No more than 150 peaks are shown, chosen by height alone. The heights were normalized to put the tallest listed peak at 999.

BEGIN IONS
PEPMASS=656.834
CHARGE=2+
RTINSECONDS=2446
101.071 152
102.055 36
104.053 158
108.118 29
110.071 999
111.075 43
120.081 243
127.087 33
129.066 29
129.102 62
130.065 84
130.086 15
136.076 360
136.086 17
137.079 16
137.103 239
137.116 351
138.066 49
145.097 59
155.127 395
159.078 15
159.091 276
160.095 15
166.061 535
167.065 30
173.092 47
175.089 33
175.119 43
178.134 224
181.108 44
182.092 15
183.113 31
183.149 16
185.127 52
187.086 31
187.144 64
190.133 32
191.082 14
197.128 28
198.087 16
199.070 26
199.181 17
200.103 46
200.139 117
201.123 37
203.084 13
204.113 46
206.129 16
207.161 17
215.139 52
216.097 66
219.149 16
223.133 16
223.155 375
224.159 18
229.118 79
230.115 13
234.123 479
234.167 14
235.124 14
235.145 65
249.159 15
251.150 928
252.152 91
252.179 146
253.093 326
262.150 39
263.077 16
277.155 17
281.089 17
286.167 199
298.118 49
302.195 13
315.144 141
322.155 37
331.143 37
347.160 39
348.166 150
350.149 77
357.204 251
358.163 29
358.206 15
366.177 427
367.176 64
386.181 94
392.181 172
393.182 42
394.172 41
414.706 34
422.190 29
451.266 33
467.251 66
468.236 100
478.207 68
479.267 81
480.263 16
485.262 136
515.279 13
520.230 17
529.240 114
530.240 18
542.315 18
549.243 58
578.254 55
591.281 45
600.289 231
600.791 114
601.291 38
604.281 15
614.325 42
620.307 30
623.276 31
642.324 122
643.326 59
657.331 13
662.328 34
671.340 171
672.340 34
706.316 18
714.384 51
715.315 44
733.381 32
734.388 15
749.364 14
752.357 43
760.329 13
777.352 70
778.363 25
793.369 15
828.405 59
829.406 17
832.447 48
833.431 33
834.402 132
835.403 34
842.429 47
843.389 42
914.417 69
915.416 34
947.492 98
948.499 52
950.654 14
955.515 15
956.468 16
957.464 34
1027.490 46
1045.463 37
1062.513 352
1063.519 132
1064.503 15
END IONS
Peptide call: LHDLYWQAMK[Label:13C(6)15N(2)] [very strong]
Monoisotopic mass: 1311.6525 Da; Explained intensity: 65%; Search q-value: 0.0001
Annotation: 110.071 [H immonium], 251.150 [b(2)], 366.177 [b(3)], 155.127 [y(1)], 223.155 [a(2)], 136.076 [Y immonium], 1062.513 [y(8)], 137.116 [y(1)-H2O], 253.093 [int HD], 159.091 [W immonium], 357.204 [y(3)], 600.289 [y(9)++], 286.167 [y(2)], 392.181 [int DLY], 671.340 [y(5)], 104.053 [M immonium], 101.071 [Q immonium], 348.166 [b(3)-H2O], 315.144 [int WQ], 485.262 [y(4)], 1063.519 [y(8) isotope], 834.402 [y(6)], 642.324 [b(5)], 600.791 [y(9)++ isotope], 529.240 [int HDLY], 468.236 [y(4)-NH3], 947.492 [y(7)], 386.181 [int WQA], 252.152 [b(2) isotope], 229.118 [int DL], 350.149 [int YW], 478.207 [int YWQ], 467.251 [y(4)-H2O], 828.405 [b(6)], 643.326 [b(5) isotope], 549.243 [int YWQA], 948.499 [y(7) isotope], 1027.490 [b(8)], 200.103 [int QA], 591.281 [y(9)-H2O++], 111.075 [H immonium isotope], 614.325 [a(5)], 393.182 [int DLY isotope], 601.291 [y(9)++ 2nd isotope], 331.143 [int QAM], 322.155 [int YW-CO], 201.123 [int DL-CO], 414.706 [b(6)++], 835.403 [y(6) isotope], 672.340 [y(5) isotope], 175.089 [int AM-CO], 530.240 [int HDLY isotope], 224.159 [a(2) isotope], 829.406 [b(6) isotope], 277.155 [int LY], 956.468 [b(7)], 137.079 [Y immonium isotope], 160.095 [W immonium isotope], 249.159 [int LY-CO], 358.206 [y(3) isotope], 203.084 [int AM]

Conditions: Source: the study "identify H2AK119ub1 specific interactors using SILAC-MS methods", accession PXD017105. The sample was obtained from Homo sapiens. Conditions of this sample: strain: HEK293T; material: nuclear extract pull-down; extract: mononucleosome pull-down, in-gel digest; bait: H2AK119ub1 mononucleosome and unmodified H2A mononucleosome mixed. The protease here was trypsin. The instrument was Q Exactive, and the fragmentation method was HCD.